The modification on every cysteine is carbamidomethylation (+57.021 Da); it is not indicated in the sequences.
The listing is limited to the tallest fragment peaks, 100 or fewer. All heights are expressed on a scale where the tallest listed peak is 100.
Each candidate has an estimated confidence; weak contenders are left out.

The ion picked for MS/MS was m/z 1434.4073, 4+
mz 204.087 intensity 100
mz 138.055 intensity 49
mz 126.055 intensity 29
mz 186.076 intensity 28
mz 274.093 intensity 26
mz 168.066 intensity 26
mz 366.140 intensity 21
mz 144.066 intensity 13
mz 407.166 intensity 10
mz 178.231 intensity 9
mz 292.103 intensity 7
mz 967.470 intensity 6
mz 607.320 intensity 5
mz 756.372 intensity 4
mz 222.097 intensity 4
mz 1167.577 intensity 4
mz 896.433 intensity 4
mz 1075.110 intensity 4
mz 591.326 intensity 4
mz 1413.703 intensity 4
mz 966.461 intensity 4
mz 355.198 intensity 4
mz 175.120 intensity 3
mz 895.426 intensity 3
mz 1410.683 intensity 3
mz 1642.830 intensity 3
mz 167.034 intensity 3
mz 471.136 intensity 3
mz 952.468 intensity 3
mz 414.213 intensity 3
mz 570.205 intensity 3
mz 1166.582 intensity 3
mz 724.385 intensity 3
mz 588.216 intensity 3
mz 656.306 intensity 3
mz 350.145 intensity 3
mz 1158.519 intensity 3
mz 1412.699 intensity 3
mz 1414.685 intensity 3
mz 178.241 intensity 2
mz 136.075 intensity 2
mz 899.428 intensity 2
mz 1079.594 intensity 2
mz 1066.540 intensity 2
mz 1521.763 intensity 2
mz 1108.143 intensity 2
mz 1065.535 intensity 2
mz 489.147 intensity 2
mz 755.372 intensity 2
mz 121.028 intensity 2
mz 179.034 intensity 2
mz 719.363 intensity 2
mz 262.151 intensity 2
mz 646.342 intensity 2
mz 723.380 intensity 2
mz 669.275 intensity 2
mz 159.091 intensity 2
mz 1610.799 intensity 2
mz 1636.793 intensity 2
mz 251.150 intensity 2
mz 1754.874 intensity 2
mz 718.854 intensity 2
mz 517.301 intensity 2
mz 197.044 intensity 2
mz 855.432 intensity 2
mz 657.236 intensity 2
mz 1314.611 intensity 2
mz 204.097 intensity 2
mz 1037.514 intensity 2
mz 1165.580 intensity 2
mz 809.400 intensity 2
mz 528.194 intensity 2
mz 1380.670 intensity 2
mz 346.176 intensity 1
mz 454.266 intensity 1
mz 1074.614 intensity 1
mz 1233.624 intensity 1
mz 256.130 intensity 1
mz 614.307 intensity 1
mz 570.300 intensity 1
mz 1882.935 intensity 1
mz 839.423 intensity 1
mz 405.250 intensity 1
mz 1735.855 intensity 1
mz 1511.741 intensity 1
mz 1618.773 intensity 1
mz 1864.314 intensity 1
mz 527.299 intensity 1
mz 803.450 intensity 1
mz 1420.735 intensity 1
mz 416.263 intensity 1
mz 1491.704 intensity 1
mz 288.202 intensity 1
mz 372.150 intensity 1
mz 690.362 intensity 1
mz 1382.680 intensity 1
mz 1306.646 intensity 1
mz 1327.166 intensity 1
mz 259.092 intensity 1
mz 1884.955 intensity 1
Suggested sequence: not identified

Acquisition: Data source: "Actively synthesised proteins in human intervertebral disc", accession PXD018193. Organism: Homo sapiens. The sample: material: annulus fibrosus; clinical group: adolescent idiopathic scoliosis (young, non-degenerated); treatment: ex vivo explant culture with heavy arginine and lysine in hypoxia (1% oxygen); time: 7 days; medium: arginine- and lysine-free alpha-MEM with 10% dialysed FBS, Arg6 and Lys4. Protein digestion was performed with trypsin. The spectra come from Orbitrap Fusion Lumos, and fragmentation was by HCD.